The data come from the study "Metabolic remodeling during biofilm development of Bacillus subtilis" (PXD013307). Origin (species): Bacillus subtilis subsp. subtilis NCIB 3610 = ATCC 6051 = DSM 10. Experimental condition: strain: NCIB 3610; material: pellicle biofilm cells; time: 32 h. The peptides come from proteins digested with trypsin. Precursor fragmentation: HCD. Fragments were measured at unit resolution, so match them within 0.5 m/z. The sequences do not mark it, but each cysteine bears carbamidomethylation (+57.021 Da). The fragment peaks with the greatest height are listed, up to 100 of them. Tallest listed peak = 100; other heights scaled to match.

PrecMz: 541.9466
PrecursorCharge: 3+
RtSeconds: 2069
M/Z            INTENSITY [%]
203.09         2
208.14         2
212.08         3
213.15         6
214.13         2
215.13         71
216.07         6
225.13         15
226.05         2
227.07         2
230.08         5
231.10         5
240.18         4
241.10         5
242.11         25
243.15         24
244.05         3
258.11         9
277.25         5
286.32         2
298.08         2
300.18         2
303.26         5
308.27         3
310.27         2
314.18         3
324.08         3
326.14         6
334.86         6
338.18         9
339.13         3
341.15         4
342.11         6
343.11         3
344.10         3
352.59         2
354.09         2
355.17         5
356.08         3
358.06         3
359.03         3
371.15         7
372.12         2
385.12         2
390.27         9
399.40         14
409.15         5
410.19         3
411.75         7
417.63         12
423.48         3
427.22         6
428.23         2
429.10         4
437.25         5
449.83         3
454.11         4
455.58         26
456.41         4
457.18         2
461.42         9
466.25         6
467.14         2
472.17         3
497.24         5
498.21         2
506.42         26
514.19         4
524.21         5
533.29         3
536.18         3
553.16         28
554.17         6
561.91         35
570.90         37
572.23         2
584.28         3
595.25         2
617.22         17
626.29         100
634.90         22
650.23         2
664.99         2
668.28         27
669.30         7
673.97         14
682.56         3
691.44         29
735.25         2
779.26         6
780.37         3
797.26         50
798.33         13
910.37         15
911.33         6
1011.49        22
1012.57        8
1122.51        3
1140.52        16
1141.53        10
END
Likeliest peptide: EILQETIEDSYKR
Match confidence: secure, 99%
Not ruled out: nothing close
PTMs: none
Error: +1.7 ppm
Taxon: Bacillus subtilis
Residues whose order the peaks leave open: E1-I2, S10-Y11, K12-R13
Ions assigned:
626.29: y10-H2O++ or y10-NH3++
215.13: a2
797.26: y6
570.90: y9++
561.91: y9-H2O++
691.44: y11++
553.16: y4
668.28: y5
506.42: y8++
634.90: y10++
1011.49: y8
1140.52: y9
225.13: b2-H2O
910.37: y7
399.40: y6++
798.33: y6 isotope
1141.53: y9 isotope
390.27: y6-H2O++
338.18: b3-H2O
461.42: y11+++
1012.57: y8 isotope
669.30: y5 isotope
911.33: y7 isotope
554.17: y4 isotope
303.26: y2
595.25: b5-H2O
650.23: y5-H2O